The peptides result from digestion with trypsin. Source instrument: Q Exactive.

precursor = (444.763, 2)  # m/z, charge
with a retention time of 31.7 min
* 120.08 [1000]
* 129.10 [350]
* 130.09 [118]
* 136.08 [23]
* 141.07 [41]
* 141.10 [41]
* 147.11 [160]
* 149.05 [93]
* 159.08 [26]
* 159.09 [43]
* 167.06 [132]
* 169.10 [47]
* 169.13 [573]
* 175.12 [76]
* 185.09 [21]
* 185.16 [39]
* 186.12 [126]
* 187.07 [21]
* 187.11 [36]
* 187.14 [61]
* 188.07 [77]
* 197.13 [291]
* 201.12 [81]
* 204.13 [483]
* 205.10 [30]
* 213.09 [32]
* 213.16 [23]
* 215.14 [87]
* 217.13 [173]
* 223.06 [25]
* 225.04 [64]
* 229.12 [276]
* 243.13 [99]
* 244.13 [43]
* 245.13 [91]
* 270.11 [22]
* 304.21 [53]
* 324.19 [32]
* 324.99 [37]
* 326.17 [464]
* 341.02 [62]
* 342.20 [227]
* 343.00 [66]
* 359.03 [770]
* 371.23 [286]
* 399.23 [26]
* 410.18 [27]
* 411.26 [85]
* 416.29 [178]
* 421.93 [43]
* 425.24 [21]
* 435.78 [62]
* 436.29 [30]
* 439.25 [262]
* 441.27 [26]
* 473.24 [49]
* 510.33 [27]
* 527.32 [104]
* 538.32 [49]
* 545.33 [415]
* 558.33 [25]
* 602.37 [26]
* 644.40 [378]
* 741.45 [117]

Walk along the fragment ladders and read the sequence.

A neutral mass of 887.511 Da follows from the precursor at m/z 444.763 with charge 2+.

y-ion ladder, read starting at the C-terminus, from H2O plus a proton (19.018):
y1 147.11: +128.09 = K
y2 204.13: +57.02 = G
y4 416.29: +212.16 = a gap, perhaps L/I + V
y5 545.33: +129.04 = E
y6 644.40: +99.07 = V
y7 741.45: +97.05 = P
The gap from the last y ion to the whole peptide (MH+) is 147.07, which corresponds to F

In the b series, reading runs from the N-terminus and begins at a proton (1.007):
b2 245.13: +244.12 = a gap, perhaps F + P, or L/I + M
b4 473.24: +228.11 = a gap, perhaps D + L/I, or E + V, or M + P

So far the sequence reads FPVE[gap 212.16]GK, with masses in place of the unread parts.

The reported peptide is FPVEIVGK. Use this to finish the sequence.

212.16: IV, 212.152 by calculation
Whole peptide: calculated 887.512 Da, measured 887.511.

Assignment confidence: 0.99
Peak assignments: 147.11 [y1] | 204.13 [y2] | 416.29 [y4] | 545.33 [y5] | 644.40 [y6] | 741.45 [y7] | 371.23 [y7++] | 245.13 [b2] | 473.24 [b4] | 129.10 [y1-H2O] | 130.09 [y1-NH3] | 186.12 [y2-H2O] | 187.11 [y2-NH3] | 527.32 [y5-H2O] | 217.13 [a2] | 169.13 [PV-CO internal] | 185.16 [IV-CO internal] | 197.13 [PV internal] | 201.12 [VE-CO internal] | 213.16 [IV internal] | 215.14 [EI-CO internal] | 229.12 [VE internal] | 243.13 [EI internal] | 324.19 [VEI-H2O internal] | 326.17 [PVE internal] | 342.20 [VEI internal] | 399.23 [EIVG internal] | 439.25 [PVEI internal] | 441.27 [VEIV internal] | 538.32 [PVEIV internal] | 120.08 [F immonium]